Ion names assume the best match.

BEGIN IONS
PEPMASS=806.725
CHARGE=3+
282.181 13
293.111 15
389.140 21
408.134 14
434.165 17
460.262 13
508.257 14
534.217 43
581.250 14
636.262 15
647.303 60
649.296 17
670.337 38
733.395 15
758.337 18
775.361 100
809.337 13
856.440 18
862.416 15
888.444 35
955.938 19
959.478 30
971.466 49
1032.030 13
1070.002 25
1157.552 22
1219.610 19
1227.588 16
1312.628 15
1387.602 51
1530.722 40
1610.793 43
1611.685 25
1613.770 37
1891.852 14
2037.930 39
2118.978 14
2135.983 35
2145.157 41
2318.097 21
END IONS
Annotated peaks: b_3 282.181, y_4 534.217, y_5 647.303, y_6-NH3 758.337, y_6 775.361, y_7 888.444, y_8 959.478, b_12-H2O 1312.628, b_14 1530.722, y_16-H2O 1891.852, y_17 2037.930, y_18-H2O 2118.978
Ranking: {"(+26.02)-VGVVQYSHEGTFEAIQLDDER": "very low, 35%", "something unlisted": "moderate, 65%"}
Measured neutral mass: 2417.153 Da

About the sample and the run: Species of origin: Homo sapiens. Proteins were cut into peptides with trypsin. Instrument | timsTOF Pro. Peaks come from MaxQuant's processed lists, in which most multiply charged fragments are given as 1+.